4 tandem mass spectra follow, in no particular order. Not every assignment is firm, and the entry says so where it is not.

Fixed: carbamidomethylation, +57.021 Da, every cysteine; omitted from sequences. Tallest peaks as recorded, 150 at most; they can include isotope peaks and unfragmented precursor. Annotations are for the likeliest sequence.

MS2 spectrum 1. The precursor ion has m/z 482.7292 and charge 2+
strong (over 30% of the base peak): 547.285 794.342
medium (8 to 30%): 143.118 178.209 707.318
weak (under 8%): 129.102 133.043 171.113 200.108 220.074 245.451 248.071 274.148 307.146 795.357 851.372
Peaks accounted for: 547.285 is y5; 274.148 is y5^2; 707.318 is y6; 794.342 is y7; 171.113 is b2; 143.118 is a2; 220.074 is int. SC-CO; 248.071 is int. SC; 133.043 is immonium C(cam)
Peptide call: GLSCPSSTR, 75% or another sequence or form, 25%

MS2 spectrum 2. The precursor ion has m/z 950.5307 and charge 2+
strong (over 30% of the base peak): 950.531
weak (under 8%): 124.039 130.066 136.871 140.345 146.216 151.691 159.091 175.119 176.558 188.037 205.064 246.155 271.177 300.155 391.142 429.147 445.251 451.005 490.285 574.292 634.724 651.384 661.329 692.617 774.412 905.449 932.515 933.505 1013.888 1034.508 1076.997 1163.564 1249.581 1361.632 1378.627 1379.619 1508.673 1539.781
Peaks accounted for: -
Peptide call: no peptide assigned

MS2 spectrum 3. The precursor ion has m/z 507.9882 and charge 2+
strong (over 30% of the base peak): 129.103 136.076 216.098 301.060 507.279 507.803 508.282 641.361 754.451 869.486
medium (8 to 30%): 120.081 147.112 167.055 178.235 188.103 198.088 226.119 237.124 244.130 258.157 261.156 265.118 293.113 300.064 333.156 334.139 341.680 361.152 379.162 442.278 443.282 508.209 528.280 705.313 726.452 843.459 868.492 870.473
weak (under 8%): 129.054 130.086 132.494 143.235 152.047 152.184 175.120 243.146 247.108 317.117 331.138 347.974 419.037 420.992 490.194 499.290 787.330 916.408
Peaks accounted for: -
Peptide call: unidentified

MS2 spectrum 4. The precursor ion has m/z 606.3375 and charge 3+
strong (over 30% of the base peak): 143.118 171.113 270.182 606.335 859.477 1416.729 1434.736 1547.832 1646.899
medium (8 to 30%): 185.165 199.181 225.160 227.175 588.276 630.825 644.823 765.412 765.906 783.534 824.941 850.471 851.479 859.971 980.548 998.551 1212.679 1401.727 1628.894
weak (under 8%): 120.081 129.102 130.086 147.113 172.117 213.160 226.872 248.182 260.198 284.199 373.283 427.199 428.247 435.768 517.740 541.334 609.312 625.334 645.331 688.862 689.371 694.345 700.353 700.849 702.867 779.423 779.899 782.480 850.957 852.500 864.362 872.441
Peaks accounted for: -
Peptide call: no reliable match

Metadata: Species in the dataset: Spodoptera frugiperda and Trichoplusia ni. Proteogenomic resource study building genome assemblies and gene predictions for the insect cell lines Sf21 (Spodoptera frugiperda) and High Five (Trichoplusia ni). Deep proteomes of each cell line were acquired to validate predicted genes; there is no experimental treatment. Protease: trypsin. Peaks come from MaxQuant's processed lists, in which most multiply charged fragments are given as 1+.